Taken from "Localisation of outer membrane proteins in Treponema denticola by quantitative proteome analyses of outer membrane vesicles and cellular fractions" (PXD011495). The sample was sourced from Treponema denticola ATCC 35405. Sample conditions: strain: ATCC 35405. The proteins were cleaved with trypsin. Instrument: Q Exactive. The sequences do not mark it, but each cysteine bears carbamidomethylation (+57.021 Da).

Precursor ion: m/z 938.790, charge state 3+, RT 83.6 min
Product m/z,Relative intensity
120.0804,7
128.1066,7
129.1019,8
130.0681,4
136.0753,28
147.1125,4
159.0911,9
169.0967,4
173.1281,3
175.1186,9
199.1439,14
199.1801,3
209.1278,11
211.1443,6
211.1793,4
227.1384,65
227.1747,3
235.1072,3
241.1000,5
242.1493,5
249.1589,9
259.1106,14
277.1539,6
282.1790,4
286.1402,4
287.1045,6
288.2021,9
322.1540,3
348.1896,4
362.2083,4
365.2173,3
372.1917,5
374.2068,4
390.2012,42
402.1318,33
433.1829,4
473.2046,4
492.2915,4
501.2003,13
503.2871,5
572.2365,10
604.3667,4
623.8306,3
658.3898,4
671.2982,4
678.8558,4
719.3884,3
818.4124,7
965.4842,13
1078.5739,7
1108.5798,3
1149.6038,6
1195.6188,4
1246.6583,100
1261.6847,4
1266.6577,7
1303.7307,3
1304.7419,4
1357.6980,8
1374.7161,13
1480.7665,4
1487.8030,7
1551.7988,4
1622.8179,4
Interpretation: [+26.0157]-EMDVAVWYTAAADVASFEIDESLKK (confidence 90%)
Calculated monoisotopic mass: 2813.3470 Da
Explained intensity: 37%
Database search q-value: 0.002
Protein's organism: Treponema denticola
Identified fragments:
- internal FEI, 390.2012
- b3, 402.1318
- immonium Y, 136.0753
- a2, 259.1106
- b4, 501.2003
- b5, 572.2365
- immonium W, 159.0911
- y1-H2O, 129.1019
- y11, 1266.6577
- immonium F, 120.0804
- b2, 287.1045
- internal FEI-H2O, 372.1917
- y13, 1480.7665
- y14, 1551.7988
- a4, 473.2046
- y1, 147.1125
- y10, 1195.6188
- b6, 671.2982
- y15, 1622.8179
- y5, 604.3667
- internal DVA, 286.1402
- y6, 719.3884
- y9, 1108.5798